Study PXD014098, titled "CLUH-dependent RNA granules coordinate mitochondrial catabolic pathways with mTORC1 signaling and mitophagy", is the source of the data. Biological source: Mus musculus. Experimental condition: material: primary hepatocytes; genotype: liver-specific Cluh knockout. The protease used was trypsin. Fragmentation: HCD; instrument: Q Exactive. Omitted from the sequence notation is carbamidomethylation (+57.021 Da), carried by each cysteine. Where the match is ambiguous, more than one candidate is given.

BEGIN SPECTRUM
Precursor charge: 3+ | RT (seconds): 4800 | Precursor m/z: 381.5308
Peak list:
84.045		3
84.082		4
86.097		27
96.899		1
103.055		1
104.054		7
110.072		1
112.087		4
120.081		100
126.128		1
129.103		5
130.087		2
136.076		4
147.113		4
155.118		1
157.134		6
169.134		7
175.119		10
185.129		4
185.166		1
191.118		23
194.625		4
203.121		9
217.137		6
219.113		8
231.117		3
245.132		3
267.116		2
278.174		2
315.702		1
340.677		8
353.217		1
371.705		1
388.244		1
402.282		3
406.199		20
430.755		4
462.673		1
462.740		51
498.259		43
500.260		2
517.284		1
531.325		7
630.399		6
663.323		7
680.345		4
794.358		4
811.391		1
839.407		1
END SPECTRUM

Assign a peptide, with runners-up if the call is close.
  FALMYEGRR: 0.99

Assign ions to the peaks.
84.045 = immonium E-H2O; 86.097 = immonium L/I; 104.054 = immonium M; 112.087 = immonium R-NH3; 120.081 = immonium F; 136.076 = immonium Y; 157.134 = internal AL-CO; 175.119 = y1; 185.129 = internal AL; 191.118 = a2; 194.625 = y3 2+; 217.137 = internal LM-CO; 219.113 = b2; 245.132 = internal LM; 340.677 = y5 2+; 388.244 = y3; 406.199 = y6 2+; 462.740 = y7 2+; 498.259 = y8 2+; 500.260 = y4-NH3; 517.284 = y4; 663.323 = y5-NH3; 680.345 = y5; 794.358 = b7-H2O; 811.391 = y6

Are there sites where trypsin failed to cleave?
Yes, 1: after R8.

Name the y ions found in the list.
y1, y3, y4, y5, y6, y7 and y8.

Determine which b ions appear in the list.
b2.

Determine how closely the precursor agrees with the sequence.
The m/z should be 381.5307 in theory, so the error is +0.3 ppm.